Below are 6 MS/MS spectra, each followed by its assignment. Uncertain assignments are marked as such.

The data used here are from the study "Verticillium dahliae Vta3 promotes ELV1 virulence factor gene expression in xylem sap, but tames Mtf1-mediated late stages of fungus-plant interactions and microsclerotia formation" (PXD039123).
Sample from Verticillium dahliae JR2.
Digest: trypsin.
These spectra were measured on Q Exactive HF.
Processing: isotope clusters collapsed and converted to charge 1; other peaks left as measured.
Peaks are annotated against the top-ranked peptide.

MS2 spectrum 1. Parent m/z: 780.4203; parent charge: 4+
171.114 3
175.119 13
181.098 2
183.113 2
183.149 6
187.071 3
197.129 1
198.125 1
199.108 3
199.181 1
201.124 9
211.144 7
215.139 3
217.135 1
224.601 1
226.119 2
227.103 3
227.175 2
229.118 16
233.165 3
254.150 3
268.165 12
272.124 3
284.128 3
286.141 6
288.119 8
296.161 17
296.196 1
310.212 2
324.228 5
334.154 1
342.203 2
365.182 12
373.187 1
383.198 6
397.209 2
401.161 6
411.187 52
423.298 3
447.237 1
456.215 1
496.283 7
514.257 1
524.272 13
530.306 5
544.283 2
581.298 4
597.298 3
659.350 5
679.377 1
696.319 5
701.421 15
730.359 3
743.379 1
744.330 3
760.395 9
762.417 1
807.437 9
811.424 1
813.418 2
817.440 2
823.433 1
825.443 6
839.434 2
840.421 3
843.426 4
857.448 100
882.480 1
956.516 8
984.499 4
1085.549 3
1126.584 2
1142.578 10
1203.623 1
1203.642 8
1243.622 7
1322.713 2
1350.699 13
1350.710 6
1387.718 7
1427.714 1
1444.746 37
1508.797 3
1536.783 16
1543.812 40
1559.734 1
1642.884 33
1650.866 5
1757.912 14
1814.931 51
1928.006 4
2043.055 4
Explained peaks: 175.12 -> y1; 530.31 -> y4; 659.35 -> y5; 760.40 -> y6; 857.45 -> y7; 956.52 -> y8; 1085.55 -> y9; 1142.58 -> y10; 1243.62 -> y11; 226.12 -> b2; 597.30 -> b6; 807.44 -> b8; 1203.64 -> b12; 1350.71 -> b13; 1536.78 -> b14; 825.44 -> b15^2; 743.38 -> y6-NH3; 839.43 -> y7-H2O; 840.42 -> y7-NH3; 1350.70 -> b25-NH3^2; 198.13 -> a2; 1322.71 -> a13; 1508.80 -> a14; 286.14 -> GEV internal; 288.12 -> TGE internal; 397.21 -> LPEG internal; 447.24 -> LFW internal; 730.36 -> PEGLFW internal
Best candidate: [Carbamidomethyl]-APGGKEPLPEGLFWLLLTGEVPTEQQVR - 50%; alternatively APGGK[Carbamidomethyl]EPLPEGLFWLLLTGEVPTEQQVR - 15%; alternatively APGGKE[Carbamidomethyl]PLPEGLFWLLLTGEVPTEQQVR - 5%
The peaks do not settle the modification site.

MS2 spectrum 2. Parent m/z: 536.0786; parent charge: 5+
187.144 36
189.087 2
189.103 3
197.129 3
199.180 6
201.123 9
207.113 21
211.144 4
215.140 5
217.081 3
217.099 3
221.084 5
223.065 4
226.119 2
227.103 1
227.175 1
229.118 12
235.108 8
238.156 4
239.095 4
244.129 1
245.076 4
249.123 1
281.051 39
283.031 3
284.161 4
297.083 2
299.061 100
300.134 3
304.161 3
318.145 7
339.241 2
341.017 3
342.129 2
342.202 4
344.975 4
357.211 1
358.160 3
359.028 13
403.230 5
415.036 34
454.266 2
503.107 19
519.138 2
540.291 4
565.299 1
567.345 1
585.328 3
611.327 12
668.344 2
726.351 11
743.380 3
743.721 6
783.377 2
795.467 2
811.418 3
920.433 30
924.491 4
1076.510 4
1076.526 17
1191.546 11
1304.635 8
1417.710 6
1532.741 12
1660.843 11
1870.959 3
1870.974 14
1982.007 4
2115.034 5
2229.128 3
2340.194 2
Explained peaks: 304.16 -> y2; 403.23 -> y3; 540.29 -> y4; 611.33 -> y5; 726.35 -> y6; 920.43 -> y7; 1076.53 -> y9; 1191.55 -> y10; 1304.64 -> y11; 1417.71 -> y12; 1532.74 -> y13; 1660.84 -> y14; 1870.97 -> y16; 2115.03 -> y18; 743.38 -> y19^3; 235.11 -> b2; 1982.01 -> y17-H2O; 217.10 -> b2-H2O; 318.15 -> b3-H2O; 207.11 -> a2; 339.24 -> PIK internal; 342.13 -> DEP internal; 342.20 -> ILD internal; 357.21 -> IKD internal; 358.16 -> LDE internal; 454.27 -> PIKD internal; 567.35 -> PIKDI internal
Best candidate: FSTILDEPIKDILDGVH[Carbamidomethyl]DAHVER - 70%

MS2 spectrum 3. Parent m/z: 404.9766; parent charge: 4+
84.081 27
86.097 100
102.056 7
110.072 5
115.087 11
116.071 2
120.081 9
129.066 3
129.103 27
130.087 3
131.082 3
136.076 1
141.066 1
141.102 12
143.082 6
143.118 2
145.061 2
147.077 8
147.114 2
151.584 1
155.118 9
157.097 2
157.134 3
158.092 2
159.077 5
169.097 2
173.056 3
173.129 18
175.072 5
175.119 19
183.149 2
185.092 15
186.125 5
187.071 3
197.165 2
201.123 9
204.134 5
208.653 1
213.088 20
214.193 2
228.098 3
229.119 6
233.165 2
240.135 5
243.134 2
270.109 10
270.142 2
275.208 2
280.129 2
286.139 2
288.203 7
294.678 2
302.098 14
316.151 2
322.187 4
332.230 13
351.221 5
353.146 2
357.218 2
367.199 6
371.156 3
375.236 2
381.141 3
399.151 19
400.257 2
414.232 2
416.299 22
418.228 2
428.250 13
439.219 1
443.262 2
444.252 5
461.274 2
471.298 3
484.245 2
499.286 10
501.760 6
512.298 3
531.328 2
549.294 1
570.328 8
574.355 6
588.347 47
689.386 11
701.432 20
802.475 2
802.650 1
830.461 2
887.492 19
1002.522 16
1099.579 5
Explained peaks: 147.11 -> y1; 332.23 -> y2; 461.27 -> y3; 574.36 -> y4; 689.39 -> y5; 802.48 -> y6; 357.22 -> b3; 428.25 -> b4; 499.29 -> b5; 570.33 -> b6; 129.10 -> y1-H2O; 130.09 -> y1-NH3; 443.26 -> y3-H2O; 444.25 -> y3-NH3; 214.19 -> a2; 400.26 -> a4; 316.15 -> SLD internal; 84.08 -> imm K-NH3; 86.10 -> imm L/I; 102.06 -> imm E
Best candidate: KLDAAAASSLDLEK[Carbamidomethyl]K - 55%; alternatively KLDAAAASSLDLEKK[Carbamidomethyl] - 10%; alternatively KLDAAAASSLDLE[Carbamidomethyl]KK - 5%
The peaks do not settle the modification site.

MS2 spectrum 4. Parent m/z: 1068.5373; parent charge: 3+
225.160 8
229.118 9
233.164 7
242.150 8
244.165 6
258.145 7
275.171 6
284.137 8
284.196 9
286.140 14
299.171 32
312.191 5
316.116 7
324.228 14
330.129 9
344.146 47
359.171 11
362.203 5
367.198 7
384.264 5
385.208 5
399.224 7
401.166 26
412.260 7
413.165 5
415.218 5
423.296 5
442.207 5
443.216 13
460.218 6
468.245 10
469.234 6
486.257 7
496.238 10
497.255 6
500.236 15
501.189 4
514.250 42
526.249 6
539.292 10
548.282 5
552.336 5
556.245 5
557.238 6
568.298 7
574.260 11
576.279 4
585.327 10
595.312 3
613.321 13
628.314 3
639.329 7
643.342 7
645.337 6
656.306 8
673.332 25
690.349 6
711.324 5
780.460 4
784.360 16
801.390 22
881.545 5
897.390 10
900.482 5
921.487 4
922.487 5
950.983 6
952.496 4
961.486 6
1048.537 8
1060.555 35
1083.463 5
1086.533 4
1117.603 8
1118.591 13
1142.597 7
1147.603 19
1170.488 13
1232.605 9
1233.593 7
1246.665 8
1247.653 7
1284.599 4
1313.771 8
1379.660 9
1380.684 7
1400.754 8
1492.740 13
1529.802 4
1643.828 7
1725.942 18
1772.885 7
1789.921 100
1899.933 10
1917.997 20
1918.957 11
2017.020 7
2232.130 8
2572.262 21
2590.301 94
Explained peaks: 275.17 -> y2; 362.20 -> y3; 548.28 -> y4; 961.49 -> y7; 1060.56 -> y8; 1232.61 -> y10; 1379.66 -> y11; 690.35 -> y11^2; 1492.74 -> y12; 1789.92 -> y15; 1918.00 -> y16; 2017.02 -> y17; 2232.13 -> y19; 2590.30 -> y22; 284.20 -> b3; 399.22 -> b4; 514.25 -> b5; 613.32 -> b6; 258.15 -> y2-NH3; 1772.89 -> y15-NH3; 950.98 -> y16-NH3^2; 2572.26 -> y22-H2O; 496.24 -> b5-H2O; 595.31 -> b6-H2O; 486.26 -> a5; 585.33 -> a6; 330.13 -> DDV internal; 344.15 -> LDD internal; 359.17 -> PNF internal; 443.22 -> VLDD internal; 460.22 -> PNFT internal; 574.26 -> PNFTN internal; 673.33 -> PNFTNV internal
Best candidate: AVLDDVPNFTNVQPSLLFGDVREQWSKQ picked at isotope +1 - 60%; alternatively AVLDDVPN[Deamidated]FTNVQPSLLFGDVREQWSKQ - 20%; alternatively AVLDDVPNFTN[Deamidated]VQPSLLFGDVREQWSKQ - 10%
The extra dalton could be deamidation or an isotope peak.

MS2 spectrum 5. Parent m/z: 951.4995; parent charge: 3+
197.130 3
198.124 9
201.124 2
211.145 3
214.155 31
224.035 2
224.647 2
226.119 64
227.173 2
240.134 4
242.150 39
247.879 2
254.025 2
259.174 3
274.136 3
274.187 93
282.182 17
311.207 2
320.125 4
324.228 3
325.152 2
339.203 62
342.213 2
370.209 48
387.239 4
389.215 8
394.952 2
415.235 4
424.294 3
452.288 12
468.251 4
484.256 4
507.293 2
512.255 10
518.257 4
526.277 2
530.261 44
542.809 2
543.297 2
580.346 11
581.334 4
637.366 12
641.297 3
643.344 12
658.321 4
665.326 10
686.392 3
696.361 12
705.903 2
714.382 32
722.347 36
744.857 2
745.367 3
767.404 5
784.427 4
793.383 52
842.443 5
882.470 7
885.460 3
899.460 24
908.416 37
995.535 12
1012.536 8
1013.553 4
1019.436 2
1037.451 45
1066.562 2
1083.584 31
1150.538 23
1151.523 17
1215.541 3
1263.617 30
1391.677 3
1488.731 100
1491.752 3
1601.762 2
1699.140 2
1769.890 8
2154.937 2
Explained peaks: 274.19 -> y2; 389.22 -> y3; 518.26 -> y4; 665.33 -> y5; 722.35 -> y6; 793.38 -> y7; 908.42 -> y8; 1037.45 -> y9; 1150.54 -> y10; 1263.62 -> y11; 1391.68 -> y12; 1488.73 -> y13; 1769.89 -> y16; 885.46 -> y16^2; 242.15 -> b2; 370.21 -> b3; 580.35 -> b5; 637.37 -> b6; 784.43 -> b7; 899.46 -> b8; 1012.54 -> b9; 1083.58 -> b10; 1019.44 -> y9-H2O; 767.40 -> b7-NH3; 1066.56 -> b10-NH3; 214.16 -> a2; 342.21 -> a3; 198.12 -> QP-CO internal; 211.15 -> PL internal; 226.12 -> QP internal; 227.17 -> LL internal; 240.13 -> APA internal; 282.18 -> IAP internal; 320.13 -> GFD internal; 339.20 -> QPL internal; 415.24 -> PLGF internal; 452.29 -> LPQL internal; 507.29 -> PALPQ internal; 530.26 -> PLGFD internal; 643.34 -> PLGFDI internal; 696.36 -> PQLLED internal
Best candidate: [Carbamidomethyl]-LAQPLGFDIAPALPQLLEDAGFEDVR - 75%

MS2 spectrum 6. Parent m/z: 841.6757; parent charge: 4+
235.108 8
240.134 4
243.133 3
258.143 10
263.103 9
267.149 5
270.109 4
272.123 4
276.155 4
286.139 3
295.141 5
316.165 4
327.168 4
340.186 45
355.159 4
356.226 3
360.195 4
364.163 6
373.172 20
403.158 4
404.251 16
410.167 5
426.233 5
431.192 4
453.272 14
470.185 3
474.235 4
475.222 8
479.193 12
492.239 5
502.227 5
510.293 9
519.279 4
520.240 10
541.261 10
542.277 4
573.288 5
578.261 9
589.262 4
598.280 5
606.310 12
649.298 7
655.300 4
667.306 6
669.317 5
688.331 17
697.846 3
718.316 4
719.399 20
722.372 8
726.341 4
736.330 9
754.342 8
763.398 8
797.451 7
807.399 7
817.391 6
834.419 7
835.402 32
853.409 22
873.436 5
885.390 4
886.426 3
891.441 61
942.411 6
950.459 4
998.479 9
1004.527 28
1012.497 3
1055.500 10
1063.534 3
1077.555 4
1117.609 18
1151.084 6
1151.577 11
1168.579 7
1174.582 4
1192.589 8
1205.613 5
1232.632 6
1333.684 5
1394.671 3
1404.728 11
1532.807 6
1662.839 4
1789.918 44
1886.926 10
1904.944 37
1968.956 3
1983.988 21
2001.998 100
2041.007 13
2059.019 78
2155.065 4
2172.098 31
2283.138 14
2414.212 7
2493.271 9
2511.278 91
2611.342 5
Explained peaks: 276.16 -> y2; 404.25 -> y3; 519.28 -> y4; 606.31 -> y5; 719.40 -> y6; 834.42 -> y7; 891.44 -> y8; 1004.53 -> y9; 1117.61 -> y10; 1232.63 -> y11; 1333.68 -> y12; 1404.73 -> y13; 1532.81 -> y14; 1789.92 -> y17; 1904.94 -> y18; 2002.00 -> y19; 2059.02 -> y20; 2172.10 -> y21; 1151.08 -> y22^2; 2414.21 -> y23; 2511.28 -> y24; 258.14 -> b3; 373.17 -> b4; 520.24 -> b5; 667.31 -> b6; 754.34 -> b7; 853.41 -> b8; 950.46 -> b9; 1192.59 -> b11; 295.14 -> y5-NH3^2; 817.39 -> y7-NH3; 873.44 -> y8-H2O; 1886.93 -> y18-H2O; 1983.99 -> y19-H2O; 2041.01 -> y20-H2O; 2155.07 -> y21-NH3; 1077.56 -> y21-H2O^2; 2283.14 -> y22-H2O; 2493.27 -> y24-H2O; 240.13 -> b3-H2O; 355.16 -> b4-H2O; 502.23 -> b5-H2O; 649.30 -> b6-H2O; 736.33 -> b7-H2O; 835.40 -> b8-H2O; 1174.58 -> b11-H2O; 726.34 -> a7; 235.11 -> FS internal; 243.13 -> IE internal; 263.10 -> DF internal; 270.11 -> GPN[Deamidated] internal; 272.12 -> GVD internal; 286.14 -> LGD internal; 340.19 -> PIE internal; 453.27 -> PIEL internal; 470.19 -> PN[Deamidated]GAE internal; 510.29 -> PIELG internal; 598.28 -> PN[Deamidated]GAEK internal; 1151.58 -> y22^2 13C
Best candidate: TGVDFFSVPIELGPN[Deamidated]GAEKATDILGDLSDKEK - 95%